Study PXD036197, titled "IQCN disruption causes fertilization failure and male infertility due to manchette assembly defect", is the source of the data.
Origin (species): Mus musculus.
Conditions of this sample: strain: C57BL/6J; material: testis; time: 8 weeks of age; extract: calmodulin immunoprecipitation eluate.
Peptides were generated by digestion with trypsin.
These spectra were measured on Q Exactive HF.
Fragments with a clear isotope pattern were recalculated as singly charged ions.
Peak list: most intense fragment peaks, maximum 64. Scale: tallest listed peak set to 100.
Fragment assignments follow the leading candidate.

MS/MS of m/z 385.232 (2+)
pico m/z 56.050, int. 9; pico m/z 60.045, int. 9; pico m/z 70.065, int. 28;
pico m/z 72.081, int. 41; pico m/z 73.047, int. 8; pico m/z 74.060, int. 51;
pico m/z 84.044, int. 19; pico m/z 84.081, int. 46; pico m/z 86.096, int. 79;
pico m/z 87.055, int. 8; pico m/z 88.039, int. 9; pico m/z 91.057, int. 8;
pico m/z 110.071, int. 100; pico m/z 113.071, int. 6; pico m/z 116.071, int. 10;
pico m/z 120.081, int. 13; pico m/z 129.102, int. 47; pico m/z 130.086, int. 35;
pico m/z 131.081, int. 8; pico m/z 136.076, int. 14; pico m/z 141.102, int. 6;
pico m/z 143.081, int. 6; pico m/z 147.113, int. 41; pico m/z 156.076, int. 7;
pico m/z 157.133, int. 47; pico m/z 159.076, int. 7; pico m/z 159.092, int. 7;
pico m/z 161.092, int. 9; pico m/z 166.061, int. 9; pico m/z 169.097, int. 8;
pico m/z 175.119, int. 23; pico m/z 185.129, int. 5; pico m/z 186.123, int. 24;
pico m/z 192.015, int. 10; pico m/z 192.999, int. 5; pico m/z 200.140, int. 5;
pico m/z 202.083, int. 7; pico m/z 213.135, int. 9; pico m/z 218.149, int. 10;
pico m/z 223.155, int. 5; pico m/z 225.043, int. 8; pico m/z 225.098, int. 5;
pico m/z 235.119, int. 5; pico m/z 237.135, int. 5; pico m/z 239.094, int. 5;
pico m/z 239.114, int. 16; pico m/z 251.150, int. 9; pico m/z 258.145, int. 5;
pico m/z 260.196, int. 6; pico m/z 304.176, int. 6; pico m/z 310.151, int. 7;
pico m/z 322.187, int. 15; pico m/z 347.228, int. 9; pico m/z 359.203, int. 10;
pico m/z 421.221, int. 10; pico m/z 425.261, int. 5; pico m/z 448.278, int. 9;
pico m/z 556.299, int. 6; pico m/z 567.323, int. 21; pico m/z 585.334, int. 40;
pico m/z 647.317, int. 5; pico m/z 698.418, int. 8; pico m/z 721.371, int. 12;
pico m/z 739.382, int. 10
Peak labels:
60.045	immonium S
74.060	immonium T
84.081	immonium K-NH3
86.096	immonium L/I
110.071	immonium H
129.102	y1-H2O
130.086	y1-NH3
147.113	y1
157.133	a2
185.129	b2
223.155	LH-CO internal
239.114	HT internal
251.150	LH internal
260.196	y2
304.176	b3-H2O
322.187	b3
347.228	y3
448.278	y4
567.323	y5-H2O
585.334	y5
698.418	y6
Best match: ALHTSLK 98%
PTMs: none
Share of listed intensity explained: 58%